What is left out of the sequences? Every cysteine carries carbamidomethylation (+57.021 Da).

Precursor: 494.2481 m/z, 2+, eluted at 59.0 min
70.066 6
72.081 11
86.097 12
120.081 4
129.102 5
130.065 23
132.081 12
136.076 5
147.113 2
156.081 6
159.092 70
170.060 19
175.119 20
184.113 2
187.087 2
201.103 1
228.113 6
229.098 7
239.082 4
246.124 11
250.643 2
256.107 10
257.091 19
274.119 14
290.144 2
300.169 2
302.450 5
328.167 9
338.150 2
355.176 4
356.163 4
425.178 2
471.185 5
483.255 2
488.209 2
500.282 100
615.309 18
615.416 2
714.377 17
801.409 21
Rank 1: WSVDPLDR
Confidence: 0.99
Modified residues: none
Chemical formula: C44H66N12O14
Calculated monoisotopic mass: 986.4821 Da
Precursor mass error: -0.5 ppm
Backbone bonds with an ion: 6 of 7
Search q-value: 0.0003
Measured neutral mass: 986.482 Da
Termini: one end was not made by the enzyme
Residues the ladder does not order: P5-L6
Interpreted peaks:
- immonium P, 70.066
- immonium V, 72.081
- immonium L/I, 86.097
- immonium W, 159.092
- y1, 175.119
- a2, 246.124
- y4^2, 250.643
- b2-18, 256.107
- b2, 274.119
- y2, 290.144
- b3-18, 355.176
- y4-17, 483.255
- b4, 488.209
- y4, 500.282
- y5, 615.309
- y6, 714.377
- y7, 801.409

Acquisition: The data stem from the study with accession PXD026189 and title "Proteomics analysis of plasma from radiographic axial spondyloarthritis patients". Biological source: Homo sapiens. Recorded for this sample: material: depleted plasma; treatment: adalimumab; clinical group: axial spondyloarthritis, responder. The peptides come from proteins digested with trypsin. For these measurements the instrument was Q Exactive HF.